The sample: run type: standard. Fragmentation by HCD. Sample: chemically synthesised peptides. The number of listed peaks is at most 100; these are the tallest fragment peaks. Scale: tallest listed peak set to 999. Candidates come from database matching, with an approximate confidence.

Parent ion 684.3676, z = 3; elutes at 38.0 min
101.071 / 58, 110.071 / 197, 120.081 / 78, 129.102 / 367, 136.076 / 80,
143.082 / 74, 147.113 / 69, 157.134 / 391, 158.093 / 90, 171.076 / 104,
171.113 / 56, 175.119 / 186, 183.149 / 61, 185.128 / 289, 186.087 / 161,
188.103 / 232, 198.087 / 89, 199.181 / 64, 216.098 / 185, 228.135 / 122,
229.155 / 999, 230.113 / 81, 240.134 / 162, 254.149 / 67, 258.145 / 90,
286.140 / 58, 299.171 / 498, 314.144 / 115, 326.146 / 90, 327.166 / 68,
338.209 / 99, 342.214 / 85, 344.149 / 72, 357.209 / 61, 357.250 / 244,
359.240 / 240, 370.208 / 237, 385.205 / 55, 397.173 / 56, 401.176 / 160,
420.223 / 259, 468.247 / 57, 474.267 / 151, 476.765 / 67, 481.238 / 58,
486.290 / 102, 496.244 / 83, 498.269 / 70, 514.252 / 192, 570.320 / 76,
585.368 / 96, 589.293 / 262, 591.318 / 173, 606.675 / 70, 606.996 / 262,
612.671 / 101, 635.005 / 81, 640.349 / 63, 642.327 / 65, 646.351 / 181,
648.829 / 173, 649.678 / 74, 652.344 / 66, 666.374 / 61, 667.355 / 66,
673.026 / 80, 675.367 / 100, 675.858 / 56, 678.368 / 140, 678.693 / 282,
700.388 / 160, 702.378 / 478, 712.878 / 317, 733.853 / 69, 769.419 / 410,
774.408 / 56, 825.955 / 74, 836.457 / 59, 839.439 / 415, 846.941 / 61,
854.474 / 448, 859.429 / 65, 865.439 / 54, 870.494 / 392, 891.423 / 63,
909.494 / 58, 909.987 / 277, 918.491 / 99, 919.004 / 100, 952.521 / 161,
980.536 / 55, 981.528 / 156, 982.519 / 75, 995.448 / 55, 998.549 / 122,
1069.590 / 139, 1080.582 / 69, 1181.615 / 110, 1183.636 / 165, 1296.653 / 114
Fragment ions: y1 = 175.119, y3 = 359.240, y4 = 474.267, y5 = 589.293, y6 = 702.378, y7 = 839.439, y7 2+ = 420.223, y8 = 952.521, y8 2+ = 476.765, y9 = 1080.582, y10 = 1181.615, y10 2+ = 591.318, y11 = 1296.653, y11 2+ = 648.829, y12 2+ = 712.878, y13 2+ = 769.419, y14 2+ = 825.955, y15 2+ = 854.474, y16 3+ = 612.671, y17 3+ = 646.351, b2 = 216.098, b4 = 401.176, b12 2+ = 675.367, y1-NH3 = 158.093, y3-NH3 = 342.214, y8-NH3 2+ = 468.247, y16-H2O 2+ = 909.494, y16-NH3 2+ = 909.987, b2-H2O = 198.087, b3-H2O = 326.146, a2 = 188.103, precursor-H2O 3+ = 678.368, precursor-NH3 3+ = 678.693, int AI-CO = 157.134, int GI = 171.113, int AI = 185.128, int QG = 186.087, int TQ = 230.113, int QGI = 299.171, imm Q = 101.071, imm H = 110.071
Match: NTQGILKDTQLHLDDAIR (prob. 99%)
Matched intensity: 53%; Bond coverage: 16 of 17; Observed mass: 2050.081 Da; Order not shown by the fragments: A16-I17